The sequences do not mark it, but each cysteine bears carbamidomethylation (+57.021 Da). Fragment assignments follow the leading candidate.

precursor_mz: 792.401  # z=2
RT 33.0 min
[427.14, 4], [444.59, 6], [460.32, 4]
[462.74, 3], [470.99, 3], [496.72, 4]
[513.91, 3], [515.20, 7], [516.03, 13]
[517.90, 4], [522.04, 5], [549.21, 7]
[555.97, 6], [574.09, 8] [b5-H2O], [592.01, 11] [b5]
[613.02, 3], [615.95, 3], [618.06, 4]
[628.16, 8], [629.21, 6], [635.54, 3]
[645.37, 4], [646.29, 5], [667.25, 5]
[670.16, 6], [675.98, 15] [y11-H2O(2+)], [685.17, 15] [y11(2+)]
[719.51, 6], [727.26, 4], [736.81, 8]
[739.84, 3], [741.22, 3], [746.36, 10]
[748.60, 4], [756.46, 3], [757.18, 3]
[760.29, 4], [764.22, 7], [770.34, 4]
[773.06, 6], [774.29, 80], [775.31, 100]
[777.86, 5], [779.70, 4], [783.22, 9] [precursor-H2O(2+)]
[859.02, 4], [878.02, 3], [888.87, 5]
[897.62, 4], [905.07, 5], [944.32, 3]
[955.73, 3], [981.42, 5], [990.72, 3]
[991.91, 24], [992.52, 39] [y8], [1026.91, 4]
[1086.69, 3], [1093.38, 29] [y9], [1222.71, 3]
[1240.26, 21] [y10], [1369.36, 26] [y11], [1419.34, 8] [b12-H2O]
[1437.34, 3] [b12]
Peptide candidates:
1) TIEFTPEEEVYVK (probable)
Calculated monoisotopic mass: 1582.7767 Da | Intensity explained: 29% | Cleavages seen: 5 of 12 | Protein: Ribosome-binding ATPase YchF (ychF, A0A2T5IIE0) | Protein positions: 180-192 | Species: Trichococcus patagoniensis | Stretches of unproven order: T1-I2, P6-V12

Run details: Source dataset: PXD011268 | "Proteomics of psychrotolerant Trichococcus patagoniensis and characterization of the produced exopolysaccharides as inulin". organism=Trichococcus patagoniensis. Recorded for this sample: strain: DSM 18806T; material: cells; treatment: growth at 0 °C; extract: French press lysate, in-gel tryptic digest; fraction: gel slice b. Protease used: trypsin. Instrument = LTQ Orbitrap; fragmentation = CID. Fragments were measured at unit resolution, so match them within 0.5 m/z.